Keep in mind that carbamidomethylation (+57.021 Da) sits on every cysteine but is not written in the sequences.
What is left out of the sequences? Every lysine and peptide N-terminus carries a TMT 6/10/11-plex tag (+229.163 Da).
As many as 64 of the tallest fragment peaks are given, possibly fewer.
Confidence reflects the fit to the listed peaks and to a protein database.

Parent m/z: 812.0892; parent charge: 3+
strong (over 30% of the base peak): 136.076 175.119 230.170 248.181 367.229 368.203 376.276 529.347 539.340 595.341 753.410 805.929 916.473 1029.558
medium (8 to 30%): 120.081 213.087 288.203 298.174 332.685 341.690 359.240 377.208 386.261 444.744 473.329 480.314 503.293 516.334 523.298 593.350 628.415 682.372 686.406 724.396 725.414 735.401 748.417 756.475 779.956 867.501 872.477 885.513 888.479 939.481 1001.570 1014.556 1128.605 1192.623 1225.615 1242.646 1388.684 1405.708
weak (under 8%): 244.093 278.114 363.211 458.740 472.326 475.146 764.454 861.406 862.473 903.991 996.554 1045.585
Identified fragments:
m/z 175.119: y1 +R
m/z 288.203: y2 +I
m/z 359.240: y3 +A
m/z 472.326: y4 +L
m/z 529.347: y5 +G
m/z 628.415: y6 +V
m/z 756.475: y7 +Q
m/z 885.513: y8 +E
m/z 1014.556: y9 +E
m/z 1128.605: y10 +N
m/z 1242.646: y11 +N
m/z 1405.708: y12 +Y
m/z 367.229: b1 +H
m/z 480.314: b2 +I
m/z 595.341: b3 +D
m/z 298.174: b3++
m/z 682.372: b4 +S
m/z 341.690: b4++
m/z 753.410: b5 +A
m/z 377.208: b5++
m/z 916.473: b6 +Y
m/z 458.740: b6++
m/z 1029.558: b7 +L
m/z 1192.623: b8 +Y
m/z 867.501: y8-H2O
m/z 996.554: y9-H2O
m/z 1225.615: y11-NH3
m/z 1388.684: y12-NH3
m/z 332.685: b4-H2O++
m/z 735.401: b5-H2O
m/z 368.203: b5-H2O++
m/z 725.414: a5
m/z 888.479: a6
m/z 244.093: internal-NE
m/z 278.114: internal-YN
m/z 136.076: imm. Y
m/z 230.170: tag ion
Candidate: HIDSAYLYNNEEQVGLAIR
Confidence: 99%
PTMs: only the fixed ones
Elemental formula: C105[13C]4H169N28[15N]O34
Calculated mass: 2433.2491 Da
Share of listed intensity explained: 71%
Protein match: Aldo-keto reductase family 1 member C4 (AKR1C4, P17516)
Protein positions: 48-66
Species: Homo sapiens
Order taken from the database: none

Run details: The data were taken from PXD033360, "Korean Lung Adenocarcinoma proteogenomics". Sample organism: Homo sapiens. The sample: material: lung tissue; clinical group: never-smoker lung adenocarcinoma without EGFR or ALK alteration; extract: tryptic peptides, high-pH reversed-phase fraction, global proteome; fraction: 7. Proteins were cut into peptides with trypsin. Peptides were fragmented with HCD and the spectra were recorded on Q Exactive.